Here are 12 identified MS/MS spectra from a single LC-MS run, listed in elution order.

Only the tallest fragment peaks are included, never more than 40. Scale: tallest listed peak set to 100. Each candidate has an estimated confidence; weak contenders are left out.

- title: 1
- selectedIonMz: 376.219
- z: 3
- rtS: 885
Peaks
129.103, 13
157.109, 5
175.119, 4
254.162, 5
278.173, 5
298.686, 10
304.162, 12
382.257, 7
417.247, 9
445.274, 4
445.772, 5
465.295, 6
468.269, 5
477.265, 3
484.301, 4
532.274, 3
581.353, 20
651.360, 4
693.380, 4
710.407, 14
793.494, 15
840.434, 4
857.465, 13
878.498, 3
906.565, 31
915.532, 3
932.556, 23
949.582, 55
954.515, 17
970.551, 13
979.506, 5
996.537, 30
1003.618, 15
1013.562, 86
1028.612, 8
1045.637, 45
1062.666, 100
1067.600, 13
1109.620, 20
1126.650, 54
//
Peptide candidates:
1. RPRGKDERL (0.90)
Modifications: none
Molecular formula: C46H83N19O14
Calculated mass: 1125.6367 Da
Matched intensity: 15%
Fragment ions: prec 1126.650; b6 710.407; y8 970.551; y3 417.247; b2 254.162; b6-NH3 693.380; y4 532.274; y8-NH3(2+) 477.265

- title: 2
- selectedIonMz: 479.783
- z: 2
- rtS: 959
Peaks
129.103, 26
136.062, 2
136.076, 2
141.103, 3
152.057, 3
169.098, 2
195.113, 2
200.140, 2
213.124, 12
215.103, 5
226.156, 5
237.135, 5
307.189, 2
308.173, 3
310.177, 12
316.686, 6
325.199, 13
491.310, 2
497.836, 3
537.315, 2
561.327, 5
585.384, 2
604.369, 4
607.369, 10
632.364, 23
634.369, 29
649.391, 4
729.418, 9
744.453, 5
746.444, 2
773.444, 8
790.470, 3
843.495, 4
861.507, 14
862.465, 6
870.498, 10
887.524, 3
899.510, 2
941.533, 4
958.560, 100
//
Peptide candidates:
1. APRPARPPP (0.99)
Modifications: none
Molecular formula: C43H71N15O10
Calculated mass: 957.5508 Da
Matched intensity: 70%
Fragment ions: prec 958.560; y6 634.369; b6-NH3 632.364; b3 325.199; y2 213.124; y3 310.177; y8-NH3 870.498; b7-NH3 729.418; y7-NH3 773.444; b6-NH3(2+) 316.686; b6 649.391; b8 843.495; a2 141.103; y8 887.524; y7 790.470; b3-NH3 308.173; y2-H2O 195.113; b2 169.098; y5 537.315; b3-H2O 307.189; b7 746.444

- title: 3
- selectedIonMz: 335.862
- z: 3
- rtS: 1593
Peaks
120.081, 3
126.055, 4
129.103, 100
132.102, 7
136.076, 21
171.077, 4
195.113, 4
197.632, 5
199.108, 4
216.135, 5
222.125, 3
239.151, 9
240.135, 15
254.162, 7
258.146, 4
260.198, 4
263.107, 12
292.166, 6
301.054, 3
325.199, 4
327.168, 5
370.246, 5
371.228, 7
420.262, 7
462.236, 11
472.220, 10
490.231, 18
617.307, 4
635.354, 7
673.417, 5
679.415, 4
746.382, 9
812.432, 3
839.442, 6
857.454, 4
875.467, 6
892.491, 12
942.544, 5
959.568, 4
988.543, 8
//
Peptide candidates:
1. [-17.0265]-QSKYKQKL (0.98)
Modifications: cyclisation to pyroglutamate on the N-terminus
Molecular formula: C46H76N12O13
Calculated mass: 1004.5655 Da
Matched intensity: 32%
Fragment ions: immonium Y 136.076; b4 490.231; a4 462.236; b4-H2O 472.220; b6 746.382; y3-NH3 371.228; internal-KYK 420.262; y1 132.102; y3-H2O 370.246; b3 327.168; b7-NH3 857.454; y5 679.415; a2 171.077; y2 260.198

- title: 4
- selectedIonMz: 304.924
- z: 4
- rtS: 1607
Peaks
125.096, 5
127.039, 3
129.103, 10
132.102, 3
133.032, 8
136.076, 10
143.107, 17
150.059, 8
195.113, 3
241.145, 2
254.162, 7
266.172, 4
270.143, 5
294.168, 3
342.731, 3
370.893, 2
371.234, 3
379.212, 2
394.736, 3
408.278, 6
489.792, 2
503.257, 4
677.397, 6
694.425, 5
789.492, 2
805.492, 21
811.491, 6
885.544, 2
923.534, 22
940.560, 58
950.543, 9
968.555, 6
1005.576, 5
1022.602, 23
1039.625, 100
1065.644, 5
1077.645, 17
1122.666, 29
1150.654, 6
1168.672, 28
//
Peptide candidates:
1. HRQVRKYVM (0.90)
Modifications: none
Molecular formula: C53H89N19O12S
Calculated mass: 1215.6659 Da
Matched intensity: 28%
Fragment ions: a7 940.560; b6 805.492; immonium Y 136.076; b7-H2O 950.543; y1 150.059; b5 677.397; b7 968.555; a2 266.172; b6-NH3(2+) 394.736; b2 294.168

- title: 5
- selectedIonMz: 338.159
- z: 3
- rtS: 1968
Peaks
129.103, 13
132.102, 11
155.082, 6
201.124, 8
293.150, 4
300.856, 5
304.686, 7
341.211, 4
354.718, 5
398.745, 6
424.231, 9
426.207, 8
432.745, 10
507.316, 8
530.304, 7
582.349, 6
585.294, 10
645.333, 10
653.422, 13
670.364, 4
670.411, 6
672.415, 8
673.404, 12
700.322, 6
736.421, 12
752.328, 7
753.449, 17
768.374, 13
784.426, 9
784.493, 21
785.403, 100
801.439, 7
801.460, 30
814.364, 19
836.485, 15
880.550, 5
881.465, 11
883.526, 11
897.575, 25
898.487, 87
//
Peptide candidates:
1. TPNDGRCHL (0.90)
Modifications: none
Molecular formula: C40H65N15O14S
Calculated mass: 1011.4556 Da
Matched intensity: 9%
Fragment ions: y7 814.364; y1 132.102; y5 585.294; y6 700.322; y5(2+) 293.150

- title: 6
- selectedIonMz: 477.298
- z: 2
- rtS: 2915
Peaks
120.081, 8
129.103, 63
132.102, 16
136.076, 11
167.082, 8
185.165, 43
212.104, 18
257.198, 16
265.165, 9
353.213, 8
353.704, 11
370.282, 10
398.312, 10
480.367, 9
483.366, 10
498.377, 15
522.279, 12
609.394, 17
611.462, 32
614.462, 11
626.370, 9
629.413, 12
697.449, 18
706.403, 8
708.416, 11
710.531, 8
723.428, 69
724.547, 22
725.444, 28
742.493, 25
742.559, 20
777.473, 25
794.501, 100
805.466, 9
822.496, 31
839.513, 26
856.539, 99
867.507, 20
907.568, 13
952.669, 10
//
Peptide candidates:
1. PNLRKNVL (0.99)
Modifications: none
Molecular formula: C42H76N14O11
Calculated mass: 952.5818 Da
Matched intensity: 48%
Fragment ions: a7 794.501; y7 856.539; b6 723.428; b7 822.496; y7-NH3 839.513; y6 742.493; b2 212.104; y1 132.102; y5 629.413; b6-NH3(2+) 353.704; b7-NH3 805.466; b6-H2O(2+) 353.213; b6-NH3 706.403

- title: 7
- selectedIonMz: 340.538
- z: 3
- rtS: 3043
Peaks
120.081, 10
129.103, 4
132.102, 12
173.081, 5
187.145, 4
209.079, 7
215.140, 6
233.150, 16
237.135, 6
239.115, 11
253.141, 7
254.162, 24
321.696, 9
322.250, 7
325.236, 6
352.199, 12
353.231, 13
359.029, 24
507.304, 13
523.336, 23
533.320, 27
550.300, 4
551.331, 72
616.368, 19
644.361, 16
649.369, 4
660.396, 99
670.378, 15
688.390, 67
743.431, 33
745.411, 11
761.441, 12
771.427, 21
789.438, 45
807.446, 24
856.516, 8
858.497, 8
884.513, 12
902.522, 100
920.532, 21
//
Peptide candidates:
1. VPRVPTHTL (0.99)
Modifications: none
Molecular formula: C46H78N14O12
Calculated mass: 1018.5924 Da
Matched intensity: 40%
Fragment ions: y8-H2O 902.522; internal-PRVPT 551.331; internal-PRVPTH 688.390; y8 920.532; y2 233.150; b3 353.231; y3-H2O 352.199; y1 132.102; a3 325.236; y2-H2O 215.140; y6-H2O 649.369; y5-H2O 550.300

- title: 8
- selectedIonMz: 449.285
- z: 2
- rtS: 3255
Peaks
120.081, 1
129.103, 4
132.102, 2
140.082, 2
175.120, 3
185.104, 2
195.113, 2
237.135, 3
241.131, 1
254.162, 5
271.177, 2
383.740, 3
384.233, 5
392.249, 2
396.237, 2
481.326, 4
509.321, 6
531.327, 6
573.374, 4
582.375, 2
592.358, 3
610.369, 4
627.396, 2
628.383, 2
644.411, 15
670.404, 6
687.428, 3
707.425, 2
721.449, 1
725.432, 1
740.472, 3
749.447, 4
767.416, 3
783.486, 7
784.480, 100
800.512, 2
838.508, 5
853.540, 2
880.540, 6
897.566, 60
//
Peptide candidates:
1. PRAALTRL (0.99)
Modifications: none
Molecular formula: C39H72N14O10
Calculated mass: 896.5556 Da
Matched intensity: 45%
Fragment ions: prec 897.566; y6 644.411; y7-NH3 783.486; b5 509.321; b2 254.162; b7-NH3 749.447; b6 610.369; y5 573.374; a5 481.326; b7(2+) 383.740; b6-H2O 592.358; b2-NH3 237.135; y7 800.512; y7-NH3(2+) 392.249; y2-NH3 271.177; b4 396.237; y1 132.102; a6 582.375

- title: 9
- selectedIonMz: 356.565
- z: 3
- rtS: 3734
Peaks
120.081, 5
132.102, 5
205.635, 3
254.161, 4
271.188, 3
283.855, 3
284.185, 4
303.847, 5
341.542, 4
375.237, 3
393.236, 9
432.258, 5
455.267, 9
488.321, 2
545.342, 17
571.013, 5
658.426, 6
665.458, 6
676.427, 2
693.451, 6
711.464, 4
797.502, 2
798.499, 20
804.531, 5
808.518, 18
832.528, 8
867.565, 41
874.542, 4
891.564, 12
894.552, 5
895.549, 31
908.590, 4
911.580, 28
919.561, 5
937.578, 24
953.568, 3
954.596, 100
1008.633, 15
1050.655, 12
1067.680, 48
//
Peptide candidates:
1. RPRLGLRSL (0.99)
Modifications: none
Molecular formula: C46H86N18O11
Calculated mass: 1066.6723 Da
Matched intensity: 32%
Fragment ions: prec 1067.680; y8 911.580; y5 545.342; b3-NH3 393.236; b7-NH3 832.528; y6 658.426; b6 693.451; a6 665.458; b8-NH3 919.561; y1 132.102; y8-NH3 894.552; b2 254.161; b3(2+) 205.635; y3 375.237; y4 488.321; y7-NH3 797.502; b6-NH3 676.427

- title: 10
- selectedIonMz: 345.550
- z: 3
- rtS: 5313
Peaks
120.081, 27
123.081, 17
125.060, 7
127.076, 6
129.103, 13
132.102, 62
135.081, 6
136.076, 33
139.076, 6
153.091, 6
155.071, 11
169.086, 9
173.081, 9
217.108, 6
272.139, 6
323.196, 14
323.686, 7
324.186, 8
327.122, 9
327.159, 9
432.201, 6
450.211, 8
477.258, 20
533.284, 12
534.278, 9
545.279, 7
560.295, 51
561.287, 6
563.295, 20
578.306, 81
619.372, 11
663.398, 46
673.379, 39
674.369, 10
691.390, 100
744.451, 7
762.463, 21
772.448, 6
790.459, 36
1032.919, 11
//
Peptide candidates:
1. KPNHTLVLL (0.99)
Modifications: none
Molecular formula: C48H83N13O12
Calculated mass: 1033.6284 Da
Matched intensity: 64%
Fragment ions: b6 691.390; b5 578.306; y1 132.102; b5-H2O 560.295; a6 663.398; b6-H2O 673.379; b7 790.459; a7 762.463; b4 477.258; internal-PNHTL 563.295; b6-NH3 674.369; internal-PNHT 450.211; b7-H2O 772.448

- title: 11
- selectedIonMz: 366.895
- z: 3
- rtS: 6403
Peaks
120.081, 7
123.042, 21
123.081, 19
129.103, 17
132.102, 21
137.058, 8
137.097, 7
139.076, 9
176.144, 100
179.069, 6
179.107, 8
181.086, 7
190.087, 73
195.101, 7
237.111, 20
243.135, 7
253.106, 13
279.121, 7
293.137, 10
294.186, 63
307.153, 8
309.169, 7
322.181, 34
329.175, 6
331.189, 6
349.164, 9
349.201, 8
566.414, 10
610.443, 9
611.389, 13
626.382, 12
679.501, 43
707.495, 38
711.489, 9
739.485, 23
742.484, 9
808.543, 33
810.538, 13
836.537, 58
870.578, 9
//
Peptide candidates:
1. MPKLRVLEL (0.90)
Modifications: none
Molecular formula: C50H91N13O12S
Calculated mass: 1097.6631 Da
Matched intensity: 9%
Fragment ions: y1 132.102; y5-H2O 611.389; b5 626.382; y7 870.578; y6 742.484; y2-H2O 243.135

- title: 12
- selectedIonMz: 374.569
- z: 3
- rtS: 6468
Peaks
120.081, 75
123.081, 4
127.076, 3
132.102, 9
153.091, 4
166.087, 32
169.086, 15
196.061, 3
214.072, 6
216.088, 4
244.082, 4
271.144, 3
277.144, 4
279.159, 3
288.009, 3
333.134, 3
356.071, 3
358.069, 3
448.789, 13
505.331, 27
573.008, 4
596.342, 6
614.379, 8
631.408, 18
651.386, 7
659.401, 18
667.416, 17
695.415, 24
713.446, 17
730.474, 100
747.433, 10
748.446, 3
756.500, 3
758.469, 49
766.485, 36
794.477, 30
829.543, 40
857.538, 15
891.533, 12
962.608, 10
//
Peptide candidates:
1. RPRWVVPVL (0.90)
Modifications: none
Molecular formula: C54H88N16O10
Calculated mass: 1120.6869 Da
Matched intensity: 21%
Fragment ions: a6 766.485; b6 794.477; b5 695.415; a5 667.416; b7 891.533; y1 132.102; b4 596.342

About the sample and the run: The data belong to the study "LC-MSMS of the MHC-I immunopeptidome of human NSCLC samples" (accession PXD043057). The sample was sourced from Homo sapiens. Experimental condition: material: lung tumor tissue; clinical group: non-small cell lung carcinoma; extract: MHC class I immunoprecipitation (W6/32), eluted peptides. The peptides were not produced by a protease digestion step. Spectra were acquired on orbitrap.